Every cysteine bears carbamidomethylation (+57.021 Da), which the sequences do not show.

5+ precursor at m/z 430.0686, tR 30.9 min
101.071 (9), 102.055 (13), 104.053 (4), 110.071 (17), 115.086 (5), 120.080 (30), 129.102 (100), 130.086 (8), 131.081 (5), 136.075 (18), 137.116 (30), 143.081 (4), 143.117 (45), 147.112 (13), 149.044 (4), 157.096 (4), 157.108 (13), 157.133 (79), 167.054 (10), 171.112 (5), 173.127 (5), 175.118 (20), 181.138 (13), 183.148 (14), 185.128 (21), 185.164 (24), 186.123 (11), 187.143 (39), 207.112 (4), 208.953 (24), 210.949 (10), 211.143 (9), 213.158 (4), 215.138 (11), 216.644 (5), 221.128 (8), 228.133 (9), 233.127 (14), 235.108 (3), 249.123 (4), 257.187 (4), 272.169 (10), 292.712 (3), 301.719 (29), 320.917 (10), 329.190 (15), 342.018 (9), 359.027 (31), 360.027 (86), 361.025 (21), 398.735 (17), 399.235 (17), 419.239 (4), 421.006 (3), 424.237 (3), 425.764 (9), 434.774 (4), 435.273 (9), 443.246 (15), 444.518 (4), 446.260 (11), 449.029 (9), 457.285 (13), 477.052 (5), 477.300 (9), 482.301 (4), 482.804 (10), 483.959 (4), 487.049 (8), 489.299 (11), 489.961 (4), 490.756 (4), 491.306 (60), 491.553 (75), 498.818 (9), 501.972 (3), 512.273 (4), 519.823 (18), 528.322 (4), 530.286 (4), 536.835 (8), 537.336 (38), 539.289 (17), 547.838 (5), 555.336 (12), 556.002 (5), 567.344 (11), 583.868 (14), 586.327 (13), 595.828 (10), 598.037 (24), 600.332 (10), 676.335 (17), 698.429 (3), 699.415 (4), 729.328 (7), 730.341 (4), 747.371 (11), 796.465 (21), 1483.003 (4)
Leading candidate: AIGLKLRGKDIGKPIEKGPR [high, 99%]
Mods: none
Backbone bonds with an ion: 11 of 19
Source protein: Endothelial differentiation-related factor 1 (EDF1, O60869)
Taxon: Homo sapiens
Assigned peaks:
mz,ion
102.06,immonium E
157.11,y1-H2O
157.13,a2
175.12,y1
185.13,b2
272.17,y2
329.19,y3
398.74,y7(2+)
399.24,y7(2+) isotope
457.29,y4
537.34,prec(4+)
547.84,y10(2+)
555.34,y15(3+)
586.33,y5
598.04,y16(3+)
699.42,y6
796.47,y7

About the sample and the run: Biological source: Homo sapiens. Sample details: material: cell lysate; method: SILAC, Q Exactive; silac pair: MCF-10A vs MCF-7. The enzyme used for digestion was trypsin. Which fragmentation method? HCD.